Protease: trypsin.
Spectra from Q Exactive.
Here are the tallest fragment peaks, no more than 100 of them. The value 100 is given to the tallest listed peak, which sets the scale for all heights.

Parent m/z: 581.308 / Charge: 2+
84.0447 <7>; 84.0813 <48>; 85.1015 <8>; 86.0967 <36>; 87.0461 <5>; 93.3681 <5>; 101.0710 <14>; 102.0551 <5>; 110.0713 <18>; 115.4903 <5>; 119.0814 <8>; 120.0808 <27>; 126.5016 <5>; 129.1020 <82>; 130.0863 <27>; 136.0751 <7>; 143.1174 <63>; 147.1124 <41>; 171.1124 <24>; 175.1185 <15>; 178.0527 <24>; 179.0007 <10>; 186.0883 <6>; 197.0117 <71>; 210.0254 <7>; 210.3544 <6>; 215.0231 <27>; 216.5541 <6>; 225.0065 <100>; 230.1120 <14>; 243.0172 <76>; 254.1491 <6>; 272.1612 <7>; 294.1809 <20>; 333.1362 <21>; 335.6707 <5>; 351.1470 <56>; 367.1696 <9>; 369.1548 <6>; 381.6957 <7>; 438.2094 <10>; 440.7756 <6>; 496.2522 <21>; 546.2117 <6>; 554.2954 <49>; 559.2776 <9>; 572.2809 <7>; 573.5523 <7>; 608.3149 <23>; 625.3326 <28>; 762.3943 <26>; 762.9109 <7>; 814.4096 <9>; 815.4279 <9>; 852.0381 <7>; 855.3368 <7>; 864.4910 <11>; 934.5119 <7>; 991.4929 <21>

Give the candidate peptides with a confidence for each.
1. AVTQHAPYFK 99%

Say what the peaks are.
* 84.04 = imm Q-NH3
* 84.08 = imm K-NH3
* 101.07 = imm Q
* 110.07 = imm H
* 120.08 = imm F
* 129.10 = y1-H2O
* 130.09 = y1-NH3
* 136.08 = imm Y
* 143.12 = a2
* 147.11 = y1
* 171.11 = b2
* 254.15 = b3-H2O
* 272.16 = b3
* 294.18 = y2
* 367.17 = internal TQH
* 381.70 = y6++
* 438.21 = internal TQHA
* 496.25 = y8++
* 554.30 = y4
* 608.31 = b6
* 625.33 = y5
* 762.39 = y6
* 991.49 = y8